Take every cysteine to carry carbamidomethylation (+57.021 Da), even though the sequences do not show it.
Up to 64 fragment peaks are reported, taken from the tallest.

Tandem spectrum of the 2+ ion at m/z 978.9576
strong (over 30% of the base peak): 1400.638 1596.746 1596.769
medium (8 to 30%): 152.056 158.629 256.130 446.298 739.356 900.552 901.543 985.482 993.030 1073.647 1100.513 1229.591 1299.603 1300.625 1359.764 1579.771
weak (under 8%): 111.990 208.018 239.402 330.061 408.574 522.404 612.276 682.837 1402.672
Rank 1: SDGTPVTAQDFVYSWQR
Certainty: 0.90
Mods: none; Theoretical neutral mass: 1955.9014 Da; Mass error: -0.4 ppm; Explained intensity: 50%; Bonds covered: 6 of 16; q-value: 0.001; Protein's organism: Escherichia coli; Residues whose order the peaks leave open: S1-T4, P5-V6, A8-Q9, F11-V12, Y13-R17
Annotation: 256.13 [internal GTP]; 739.36 [y5]; 985.48 [y7]; 1100.51 [y8]; 1299.60 [y10]; 1400.64 [y11]; 1596.77 [y13]

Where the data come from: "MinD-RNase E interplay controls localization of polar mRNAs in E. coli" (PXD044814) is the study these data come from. The sample was prepared from Escherichia coli. Recorded for this sample: strain: chi1488 (minicell-producing); material: minicells (cell poles); extract: anti-GFP pull-down of MS2-GFP-bound RNA, on-bead tryptic digest. Digestion enzyme: trypsin. The spectra were recorded on Q Exactive Plus. Fragments with a clear isotope pattern were recalculated as singly charged ions.